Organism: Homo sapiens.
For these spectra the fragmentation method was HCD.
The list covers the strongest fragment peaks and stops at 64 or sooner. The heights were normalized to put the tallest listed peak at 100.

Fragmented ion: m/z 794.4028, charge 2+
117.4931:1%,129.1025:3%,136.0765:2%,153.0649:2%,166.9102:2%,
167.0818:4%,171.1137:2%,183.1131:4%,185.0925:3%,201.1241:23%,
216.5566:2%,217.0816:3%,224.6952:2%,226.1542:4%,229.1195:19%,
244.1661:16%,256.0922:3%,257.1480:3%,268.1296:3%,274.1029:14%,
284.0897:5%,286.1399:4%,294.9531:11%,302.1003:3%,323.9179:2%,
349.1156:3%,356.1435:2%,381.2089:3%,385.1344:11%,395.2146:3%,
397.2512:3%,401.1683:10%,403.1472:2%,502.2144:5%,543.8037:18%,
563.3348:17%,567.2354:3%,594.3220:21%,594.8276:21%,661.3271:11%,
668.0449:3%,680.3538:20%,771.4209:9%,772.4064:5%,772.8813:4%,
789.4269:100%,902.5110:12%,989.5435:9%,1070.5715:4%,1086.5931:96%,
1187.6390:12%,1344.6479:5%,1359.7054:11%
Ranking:
- VEGDTPSLPERYPK: 99%
Elemental formula: C70H110N18O24
Cleavages seen: 9 of 13
Source protein: Serine/threonine-protein kinase Nek11 (NEK11, Q8NG66)
Residues: 245-258
Precursor neutral mass: 1586.791 Da
Residues whose order the peaks leave open: V1-E2, P9-E10, R11-Y12, P13-K14
Interpreted peaks: 129.1025 y1-H2O, 136.0765 Y immonium, 167.0818 int(PS-H2O), 185.0925 int(PS), 201.1241 a2, 217.0816 int(DT), 226.1542 y2-H2O, 229.1195 b2, 244.1661 y2, 256.0922 int(GDT-H2O), 268.1296 b3-H2O, 274.1029 int(GDT), 284.0897 int(EGD-H2O), 286.1399 b3, 302.1003 int(EGD), 401.1683 b4, 403.1472 int(EGDT), 502.2144 b5, 543.8037 y9^2, 563.3348 y4, 594.3220 y10^2, 594.8276 y10^2 iso1, 680.3538 y12^2, 771.4209 y6-H2O, 772.4064 y6-NH3, 789.4269 y6, 902.5110 y7, 989.5435 y8, 1086.5931 y9, 1187.6390 y10, 1344.6479 b12, 1359.7054 y12